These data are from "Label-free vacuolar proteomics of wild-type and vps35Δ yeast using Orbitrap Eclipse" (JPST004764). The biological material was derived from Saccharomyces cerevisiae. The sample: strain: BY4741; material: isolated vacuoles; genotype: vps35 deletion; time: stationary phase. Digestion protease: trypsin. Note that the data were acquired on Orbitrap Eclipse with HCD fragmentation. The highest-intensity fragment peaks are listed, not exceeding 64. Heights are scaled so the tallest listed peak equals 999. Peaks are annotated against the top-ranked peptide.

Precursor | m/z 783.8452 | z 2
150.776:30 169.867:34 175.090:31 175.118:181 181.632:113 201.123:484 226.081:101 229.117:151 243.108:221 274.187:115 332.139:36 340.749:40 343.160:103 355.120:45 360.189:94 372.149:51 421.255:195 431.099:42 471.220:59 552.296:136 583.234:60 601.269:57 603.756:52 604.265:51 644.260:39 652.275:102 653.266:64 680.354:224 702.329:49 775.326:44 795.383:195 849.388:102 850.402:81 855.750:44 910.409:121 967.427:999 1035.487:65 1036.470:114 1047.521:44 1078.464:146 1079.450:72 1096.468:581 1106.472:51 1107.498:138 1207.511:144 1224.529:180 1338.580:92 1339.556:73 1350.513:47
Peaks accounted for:
y1: 175.118
a2: 201.123
b2: 229.117
internal-NQ: 243.108
y2: 274.187
b3: 343.160
internal-NQE: 372.149
y3: 421.255
b4: 471.220
y4: 552.296
b5-NH3: 583.234
y10-H2O²⁺: 603.756
y5: 680.354
p-NH3²⁺: 775.326
y6: 795.383
y7: 910.409
y8: 967.427
y9-H2O: 1078.464
y9-NH3: 1079.450
y9: 1096.468
y10-NH3: 1207.511
y10: 1224.529
y11: 1338.580
Candidate sequences:
#1 DLNQEGDDQMFVR, probability 99%
PTMs: none
Mass error: -1.4 ppm
Explained intensity: 73%
Bond coverage: 11 of 12
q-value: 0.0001
Species: Saccharomyces cerevisiae
Observed mass: 1565.676 Da
Stretches of unproven order: D1-L2